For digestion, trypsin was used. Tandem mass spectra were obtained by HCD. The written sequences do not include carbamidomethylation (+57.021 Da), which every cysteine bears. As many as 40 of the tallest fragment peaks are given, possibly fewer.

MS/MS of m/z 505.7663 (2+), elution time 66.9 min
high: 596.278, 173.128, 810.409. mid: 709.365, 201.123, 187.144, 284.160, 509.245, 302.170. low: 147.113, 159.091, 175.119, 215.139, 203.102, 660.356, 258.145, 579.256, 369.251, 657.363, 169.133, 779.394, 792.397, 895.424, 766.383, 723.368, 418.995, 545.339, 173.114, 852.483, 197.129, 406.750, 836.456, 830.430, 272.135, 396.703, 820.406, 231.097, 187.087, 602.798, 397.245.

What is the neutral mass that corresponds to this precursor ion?
First m/z − 1.00728, then × 2: 1009.518 Da.

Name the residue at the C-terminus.
The residue is arginine (R).

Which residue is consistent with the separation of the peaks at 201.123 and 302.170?
The match is threonine (T): gap 101.047, residue mass 101.048.

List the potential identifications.
SLTISGYNR (confidence 0.99)

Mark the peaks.
173.128 a2 | 175.119 y1 | 187.144 internal LT-CO | 197.129 internal LT-H2O | 201.123 b2 | 215.139 internal LT | 258.145 internal ISG | 272.135 y2-NH3 | 284.160 b3-H2O | 302.170 b3 | 396.703 y7-H2O++ | 397.245 b4-H2O | 509.245 y4 | 579.256 y5-NH3 | 596.278 y5 | 709.365 y6 | 792.397 y7-H2O | 810.409 y7